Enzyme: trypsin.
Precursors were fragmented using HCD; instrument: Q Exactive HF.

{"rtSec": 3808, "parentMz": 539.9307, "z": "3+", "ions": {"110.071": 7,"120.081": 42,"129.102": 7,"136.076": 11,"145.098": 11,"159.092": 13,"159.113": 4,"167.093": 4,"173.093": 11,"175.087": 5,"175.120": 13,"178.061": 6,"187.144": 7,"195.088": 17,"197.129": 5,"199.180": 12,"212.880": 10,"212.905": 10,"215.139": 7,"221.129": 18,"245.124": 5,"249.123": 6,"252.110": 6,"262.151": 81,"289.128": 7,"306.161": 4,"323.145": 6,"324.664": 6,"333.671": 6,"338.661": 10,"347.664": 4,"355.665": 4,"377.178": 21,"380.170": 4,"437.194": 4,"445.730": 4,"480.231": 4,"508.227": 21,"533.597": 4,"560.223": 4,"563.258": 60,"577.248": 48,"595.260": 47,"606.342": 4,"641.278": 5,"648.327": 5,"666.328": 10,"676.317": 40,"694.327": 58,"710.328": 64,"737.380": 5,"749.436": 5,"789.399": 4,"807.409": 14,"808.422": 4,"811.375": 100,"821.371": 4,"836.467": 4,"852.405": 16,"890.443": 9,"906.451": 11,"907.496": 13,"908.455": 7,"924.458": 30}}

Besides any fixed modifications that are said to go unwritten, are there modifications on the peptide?
No modification to report.

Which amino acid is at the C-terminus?
R, arginine.

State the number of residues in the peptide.
A total of 16 residues.

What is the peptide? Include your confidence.
GHGAGGASVLTFWDSR
How sure: 0.99

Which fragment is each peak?
y1 at 175.120; y2 at 262.151; y3 at 377.178; y4 at 563.258; y5 at 710.328; y5(2+) at 355.665; y6 at 811.375; y7 at 924.458; y12(2+) at 648.327; b2 at 195.088; b3 at 252.110; b4 at 323.145; b5 at 380.170; b6 at 437.194; b7 at 508.227; b8 at 595.260; b9 at 694.327; b9(2+) at 347.664; b10 at 807.409; b11 at 908.455; y2-17 at 245.124; y7-18 at 906.451; b8-18 at 577.248; b8-18(2+) at 289.128; b9-18 at 676.317; b9-18(2+) at 338.661; b10-18 at 789.399; b11-18 at 890.443; b11-18(2+) at 445.730; a2 at 167.093; a7 at 480.231; a9 at 666.328; internal-LT-28 at 187.144; internal-LT-18 at 197.129; internal-LT at 215.139; internal-TF-28 at 221.129; internal-TF at 249.123; imm(H) at 110.071; imm(F) at 120.081; imm(W) at 159.092